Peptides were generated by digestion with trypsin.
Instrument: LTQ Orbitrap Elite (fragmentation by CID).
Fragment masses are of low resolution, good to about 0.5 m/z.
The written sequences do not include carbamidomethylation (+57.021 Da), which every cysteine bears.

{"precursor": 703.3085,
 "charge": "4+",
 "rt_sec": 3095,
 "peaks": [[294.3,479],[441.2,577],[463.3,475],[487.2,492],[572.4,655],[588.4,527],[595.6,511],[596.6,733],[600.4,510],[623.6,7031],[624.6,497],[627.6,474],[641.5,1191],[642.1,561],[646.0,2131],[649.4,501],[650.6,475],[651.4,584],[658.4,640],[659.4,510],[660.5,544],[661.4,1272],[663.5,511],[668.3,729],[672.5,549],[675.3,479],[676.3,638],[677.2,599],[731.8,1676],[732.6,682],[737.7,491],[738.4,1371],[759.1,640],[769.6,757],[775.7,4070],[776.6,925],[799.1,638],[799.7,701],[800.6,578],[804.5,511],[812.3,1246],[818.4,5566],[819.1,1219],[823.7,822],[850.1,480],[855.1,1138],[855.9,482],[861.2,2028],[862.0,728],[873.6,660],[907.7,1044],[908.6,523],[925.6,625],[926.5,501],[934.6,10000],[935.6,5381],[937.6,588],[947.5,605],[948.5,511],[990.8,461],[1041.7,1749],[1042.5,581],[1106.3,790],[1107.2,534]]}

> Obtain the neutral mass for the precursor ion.
A neutral mass of 2809.205 Da follows from (m/z − 1.00728) × 4.

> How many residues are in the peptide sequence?
24 residues long.

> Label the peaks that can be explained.
y15^2+: 934.6
y15^3+: 623.6
y16^3+ +I: 661.4
y17^2+ +T: 1041.7
y19^3+ +IE: 775.7
y21^3+ +GA: 818.4
y22^3+ +Q: 861.2
b5: 487.2
b6 +I: 600.4
y18-H2O^3+: 731.8
y22-H2O^3+ or y22-NH3^3+: 855.1

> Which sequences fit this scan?
DDQGAIETIPCDEADDKHFYIDDK [99%]

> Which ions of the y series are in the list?
y15, y16, y17, y19, y21 and y22.

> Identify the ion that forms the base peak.
At m/z 934.6: y15^2+, corresponding to the last 15 residues (PCDEADDKHFYIDDK), charge 2+.

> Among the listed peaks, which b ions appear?
b5 and b6.

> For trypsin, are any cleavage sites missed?
Total missed: 1 (after K17).